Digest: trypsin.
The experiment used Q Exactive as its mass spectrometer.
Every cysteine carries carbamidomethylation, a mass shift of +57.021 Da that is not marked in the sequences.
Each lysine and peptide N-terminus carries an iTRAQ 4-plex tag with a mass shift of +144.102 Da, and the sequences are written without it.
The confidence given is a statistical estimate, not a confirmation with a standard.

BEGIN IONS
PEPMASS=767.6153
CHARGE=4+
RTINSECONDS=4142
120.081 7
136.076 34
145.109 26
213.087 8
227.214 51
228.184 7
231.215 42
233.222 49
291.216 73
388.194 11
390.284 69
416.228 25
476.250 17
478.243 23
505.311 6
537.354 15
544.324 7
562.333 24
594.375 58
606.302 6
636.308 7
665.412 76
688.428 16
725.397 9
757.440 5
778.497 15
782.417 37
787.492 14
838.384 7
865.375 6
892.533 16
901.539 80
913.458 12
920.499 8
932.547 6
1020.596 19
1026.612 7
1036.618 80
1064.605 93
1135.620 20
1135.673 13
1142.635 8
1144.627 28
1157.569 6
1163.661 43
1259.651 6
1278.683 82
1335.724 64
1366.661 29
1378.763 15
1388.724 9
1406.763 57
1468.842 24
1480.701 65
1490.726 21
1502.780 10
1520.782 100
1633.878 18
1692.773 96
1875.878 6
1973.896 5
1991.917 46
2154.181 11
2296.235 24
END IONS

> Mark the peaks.
m/z 291.216: y1 +K
m/z 390.284: y2 +V
m/z 505.311: y3 +D
m/z 562.333: y4 +G
m/z 725.397: y5 +Y
m/z 782.417: y6 +G
m/z 913.458: y7 +M
m/z 478.243: b3 +AFD
m/z 606.302: b4 +Q
m/z 865.375: b7 +SGD
m/z 1366.661: b10 +KND
m/z 1480.701: b11 +N
m/z 1692.773: b13 +PD
m/z 1991.917: b16 +IAD
m/z 544.324: y4-H2O
m/z 838.384: b13-NH3^2
m/z 1973.896: b16-H2O
m/z 120.081: imm. F
m/z 136.076: imm. Y
m/z 145.109: intact tag

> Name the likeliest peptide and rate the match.
AFDQSGDKNDNPDIADYMGYGDVK (confident, 99%)

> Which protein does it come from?
Phospholipase A1 (E8M63_09580, A0AAX2TPC9), residues 285 to 308; the same sequence is also encoded elsewhere (other genes: 1).

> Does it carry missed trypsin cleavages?
Missed cleavage count: 1; located after K8.

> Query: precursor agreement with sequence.
A theoretical m/z of 767.6133 puts the error at +2.6 ppm.

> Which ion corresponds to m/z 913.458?
m/z 913.458 is assigned as y7, that is, the last 7 residues (MGYGDVK), charge 1+.